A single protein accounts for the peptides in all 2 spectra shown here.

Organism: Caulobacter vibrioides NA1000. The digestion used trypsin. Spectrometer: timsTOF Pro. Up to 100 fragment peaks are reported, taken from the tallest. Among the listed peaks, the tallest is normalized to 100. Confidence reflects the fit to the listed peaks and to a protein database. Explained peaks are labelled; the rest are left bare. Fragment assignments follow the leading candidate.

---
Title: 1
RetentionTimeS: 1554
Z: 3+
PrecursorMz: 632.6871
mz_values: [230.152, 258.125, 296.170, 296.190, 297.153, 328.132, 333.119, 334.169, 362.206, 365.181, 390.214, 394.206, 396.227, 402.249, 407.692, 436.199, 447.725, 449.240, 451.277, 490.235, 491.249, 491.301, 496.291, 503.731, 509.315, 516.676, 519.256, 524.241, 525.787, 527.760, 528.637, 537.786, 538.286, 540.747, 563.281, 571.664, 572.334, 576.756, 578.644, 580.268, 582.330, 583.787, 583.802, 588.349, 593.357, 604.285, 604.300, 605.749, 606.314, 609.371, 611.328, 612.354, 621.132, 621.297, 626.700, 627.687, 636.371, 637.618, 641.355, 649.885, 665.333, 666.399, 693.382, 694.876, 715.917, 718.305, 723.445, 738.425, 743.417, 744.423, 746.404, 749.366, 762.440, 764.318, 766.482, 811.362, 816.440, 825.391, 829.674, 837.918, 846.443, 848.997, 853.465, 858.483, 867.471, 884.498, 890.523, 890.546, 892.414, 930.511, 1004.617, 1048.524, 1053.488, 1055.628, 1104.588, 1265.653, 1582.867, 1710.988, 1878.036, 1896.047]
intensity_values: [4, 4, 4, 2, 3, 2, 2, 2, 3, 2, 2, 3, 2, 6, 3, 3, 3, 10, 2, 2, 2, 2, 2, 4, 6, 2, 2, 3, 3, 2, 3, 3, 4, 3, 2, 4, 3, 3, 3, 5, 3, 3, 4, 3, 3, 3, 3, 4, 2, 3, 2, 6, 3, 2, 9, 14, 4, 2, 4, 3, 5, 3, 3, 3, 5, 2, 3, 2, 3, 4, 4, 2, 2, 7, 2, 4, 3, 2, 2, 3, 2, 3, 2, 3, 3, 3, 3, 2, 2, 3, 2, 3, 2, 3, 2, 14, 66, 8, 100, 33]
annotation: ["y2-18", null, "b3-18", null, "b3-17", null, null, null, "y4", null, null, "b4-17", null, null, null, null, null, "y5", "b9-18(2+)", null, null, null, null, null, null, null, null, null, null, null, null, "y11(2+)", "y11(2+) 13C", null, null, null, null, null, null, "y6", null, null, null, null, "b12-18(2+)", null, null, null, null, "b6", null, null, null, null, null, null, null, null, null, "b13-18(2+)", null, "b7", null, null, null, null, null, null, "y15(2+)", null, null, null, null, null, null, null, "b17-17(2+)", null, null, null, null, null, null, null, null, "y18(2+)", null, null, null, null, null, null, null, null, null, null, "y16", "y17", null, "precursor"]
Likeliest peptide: QGKPVVGRPGNIIMSGGTK
P(correct): 0.99

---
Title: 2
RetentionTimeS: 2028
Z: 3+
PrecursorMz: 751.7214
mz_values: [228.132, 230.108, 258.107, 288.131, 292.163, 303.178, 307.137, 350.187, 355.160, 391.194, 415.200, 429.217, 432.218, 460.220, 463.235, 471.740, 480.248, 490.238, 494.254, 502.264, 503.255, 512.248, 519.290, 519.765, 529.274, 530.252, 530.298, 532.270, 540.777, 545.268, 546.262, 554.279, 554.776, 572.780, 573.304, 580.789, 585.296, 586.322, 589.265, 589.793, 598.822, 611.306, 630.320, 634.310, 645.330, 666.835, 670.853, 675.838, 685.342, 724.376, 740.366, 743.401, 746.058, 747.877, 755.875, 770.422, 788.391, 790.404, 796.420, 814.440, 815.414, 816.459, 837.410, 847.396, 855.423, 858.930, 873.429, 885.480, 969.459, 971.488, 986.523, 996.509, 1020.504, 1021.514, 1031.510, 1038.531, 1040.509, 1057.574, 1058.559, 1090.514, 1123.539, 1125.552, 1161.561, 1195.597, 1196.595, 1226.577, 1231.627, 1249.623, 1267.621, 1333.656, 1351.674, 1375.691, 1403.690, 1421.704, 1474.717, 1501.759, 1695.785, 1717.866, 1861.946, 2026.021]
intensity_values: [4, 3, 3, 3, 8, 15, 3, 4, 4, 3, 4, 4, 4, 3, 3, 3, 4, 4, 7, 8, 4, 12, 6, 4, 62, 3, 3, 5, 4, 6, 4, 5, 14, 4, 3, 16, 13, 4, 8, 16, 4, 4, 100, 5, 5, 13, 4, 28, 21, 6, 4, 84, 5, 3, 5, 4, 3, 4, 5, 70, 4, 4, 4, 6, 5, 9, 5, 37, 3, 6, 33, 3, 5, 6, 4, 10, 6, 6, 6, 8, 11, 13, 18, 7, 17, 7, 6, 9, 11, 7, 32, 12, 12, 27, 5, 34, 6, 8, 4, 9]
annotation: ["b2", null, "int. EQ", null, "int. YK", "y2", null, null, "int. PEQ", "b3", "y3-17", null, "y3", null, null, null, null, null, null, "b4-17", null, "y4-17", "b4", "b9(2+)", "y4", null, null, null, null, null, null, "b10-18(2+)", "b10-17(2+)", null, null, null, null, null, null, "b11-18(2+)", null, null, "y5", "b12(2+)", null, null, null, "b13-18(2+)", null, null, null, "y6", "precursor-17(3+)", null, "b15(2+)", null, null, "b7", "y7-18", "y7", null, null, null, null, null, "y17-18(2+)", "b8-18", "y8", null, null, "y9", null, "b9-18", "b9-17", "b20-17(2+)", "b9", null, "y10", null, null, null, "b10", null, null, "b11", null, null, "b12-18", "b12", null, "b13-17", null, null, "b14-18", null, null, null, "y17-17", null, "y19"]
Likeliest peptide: QVYKPSSTFSAATAAITPEQR
P(correct): 0.99

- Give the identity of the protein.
  TldD/PmbA family protein (CCNA_02915, A0A0H3CB00).

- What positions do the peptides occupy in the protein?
  QVYKPSSTFSAATAAITPEQR (105-125), QGKPVVGRPGNIIMSGGTK (322-340).

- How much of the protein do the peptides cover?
  9% of the sequence (40 out of 441 residues).